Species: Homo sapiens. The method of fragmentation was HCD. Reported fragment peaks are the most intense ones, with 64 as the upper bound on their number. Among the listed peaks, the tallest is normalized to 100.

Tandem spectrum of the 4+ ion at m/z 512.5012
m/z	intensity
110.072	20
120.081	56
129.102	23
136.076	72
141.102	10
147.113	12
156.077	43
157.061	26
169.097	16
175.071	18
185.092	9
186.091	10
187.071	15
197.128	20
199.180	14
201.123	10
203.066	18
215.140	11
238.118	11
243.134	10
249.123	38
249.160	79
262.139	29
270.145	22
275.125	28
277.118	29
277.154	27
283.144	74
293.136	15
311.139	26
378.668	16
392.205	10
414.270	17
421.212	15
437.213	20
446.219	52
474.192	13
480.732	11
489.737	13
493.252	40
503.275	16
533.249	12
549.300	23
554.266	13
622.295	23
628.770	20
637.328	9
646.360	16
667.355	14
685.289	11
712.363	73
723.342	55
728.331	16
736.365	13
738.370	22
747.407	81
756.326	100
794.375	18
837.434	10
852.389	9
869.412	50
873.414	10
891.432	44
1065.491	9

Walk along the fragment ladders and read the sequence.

Precursor: m/z 512.5012; charge: 4+; neutral mass: 2045.976 Da.

The y-ion series, read from the C-terminus, with a start of 19.018 (water plus a proton):
y1 156.077: +137.059 = H
y2 293.136: +137.059 = H
y3 392.205: +99.069 = V
y4 493.252: +101.047 = T
y5 622.295: +129.043 = E
y6 723.342: +101.047 = T
y7 794.375: +71.033 = A
y8 891.432: +97.057 = P
y10 1065.491: +174.059 = possibly S + S
Subtracting the last y ion from MH+: 981.49 = residues left unassigned

The b series is read from the N-terminus and starts from a proton (1.007):
b2 203.066: +202.059 = a gap (could be A + M, or D + S, in either order)
b4 474.192: +271.126 = a gap (could be D + R, in either order)
b6 685.289: +211.097 = a gap (could be N + P, in either order)
b7 756.326: +71.037 = A
b8 869.412: +113.086 = L/I

Joining the ladders at b 869.412 and y 1065.491: 113.09 = L/I

Reading, N- to C-terminus: [202.059][271.126][211.097]ALL[174.059]PATETVHH (unresolved stretches are given as masses). L stands for leucine or isoleucine, which have the same mass.

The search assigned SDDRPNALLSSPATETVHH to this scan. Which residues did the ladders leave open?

202.059 = SD (calculated 202.059)
271.126 = DR (calculated 271.128)
211.097 = PN (calculated 211.096)
174.059 = SS (calculated 174.064)
The peptide's calculated mass is 2045.977 Da.

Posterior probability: 99%
Peak identities:
- 756.326: b(7)
- 723.342: y(6)
- 446.219: y(8)++
- 869.412: b(8)
- 891.432: y(8)
- 156.077: y(1)
- 493.252: y(4)
- 277.118: b(5)-H2O++
- 275.125: y(2)-H2O
- 622.295: y(5)
- 270.145: int. PAT
- 437.213: y(8)-H2O++
- 110.072: imm(H)
- 203.066: b(2)
- 175.071: a(2)
- 794.375: y(7)
- 378.668: b(7)++
- 728.331: a(7)
- 169.097: int. PA
- 293.136: y(2)
- 474.192: b(4)
- 489.737: y(9)++
- 533.249: y(10)++
- 685.289: b(6)
- 480.732: y(9)-H2O++
- 201.123: int. LS
- 392.205: y(3)
- 141.102: int. PA-CO
- 873.414: y(8)-H2O
- 852.389: b(8)-NH3
- 185.092: int. SP
- 1065.491: y(10)
- 637.328: y(12)-H2O++